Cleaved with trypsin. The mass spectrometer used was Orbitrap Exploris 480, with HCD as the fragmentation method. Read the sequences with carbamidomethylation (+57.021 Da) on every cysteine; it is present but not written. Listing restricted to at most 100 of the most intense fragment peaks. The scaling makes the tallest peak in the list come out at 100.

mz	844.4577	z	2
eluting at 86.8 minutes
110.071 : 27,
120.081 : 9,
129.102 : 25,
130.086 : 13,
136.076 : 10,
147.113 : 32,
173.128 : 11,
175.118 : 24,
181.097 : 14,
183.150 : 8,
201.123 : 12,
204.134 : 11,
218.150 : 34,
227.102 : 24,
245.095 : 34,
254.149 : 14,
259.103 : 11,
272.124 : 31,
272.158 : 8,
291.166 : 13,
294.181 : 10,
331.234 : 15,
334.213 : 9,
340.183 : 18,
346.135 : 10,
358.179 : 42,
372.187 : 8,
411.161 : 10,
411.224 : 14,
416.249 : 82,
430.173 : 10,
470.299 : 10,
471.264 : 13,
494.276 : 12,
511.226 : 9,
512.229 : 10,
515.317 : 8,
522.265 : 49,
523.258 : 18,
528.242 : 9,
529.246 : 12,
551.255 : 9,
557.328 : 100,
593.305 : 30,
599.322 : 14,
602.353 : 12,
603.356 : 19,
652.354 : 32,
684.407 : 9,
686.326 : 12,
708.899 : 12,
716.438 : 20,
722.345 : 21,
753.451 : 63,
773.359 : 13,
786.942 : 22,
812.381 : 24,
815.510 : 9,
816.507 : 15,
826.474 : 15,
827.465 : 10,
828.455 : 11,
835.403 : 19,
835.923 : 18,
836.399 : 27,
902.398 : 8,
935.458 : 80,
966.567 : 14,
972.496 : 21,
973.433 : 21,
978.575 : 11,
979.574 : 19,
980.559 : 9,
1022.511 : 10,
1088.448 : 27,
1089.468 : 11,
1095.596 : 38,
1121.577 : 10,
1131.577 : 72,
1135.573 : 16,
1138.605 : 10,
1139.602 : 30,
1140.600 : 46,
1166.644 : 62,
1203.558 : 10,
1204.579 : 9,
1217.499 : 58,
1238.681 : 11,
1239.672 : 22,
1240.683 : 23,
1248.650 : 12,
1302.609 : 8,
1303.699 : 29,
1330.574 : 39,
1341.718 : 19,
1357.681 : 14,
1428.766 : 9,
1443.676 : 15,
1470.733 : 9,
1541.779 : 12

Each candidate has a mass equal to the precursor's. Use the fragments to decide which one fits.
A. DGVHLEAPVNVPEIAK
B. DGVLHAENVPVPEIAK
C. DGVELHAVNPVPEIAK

It is B, DGVLHAENVPVPEIAK.

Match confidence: confident, 99%
Ions assigned:
  110.07 imm(H)
  129.10 y1-H2O
  130.09 y1-NH3
  147.11 y1
  201.12 y2-NH3
  218.15 y2
  227.10 int(PE)
  272.12 b3
  294.18 int(PVP)
  331.23 y3
  411.22 int(PEIA)
  494.28 a5
  522.27 b5
  557.33 y5
  593.31 b6
  652.35 y12++
  708.90 y13++
  722.35 b7
  753.45 y7
  786.94 y15++
  836.40 b8
  935.46 b9
  966.57 y9
  1095.60 y10
  1131.58 b11
  1166.64 y11
  1303.70 y12
  1357.68 b13
  1541.78 b15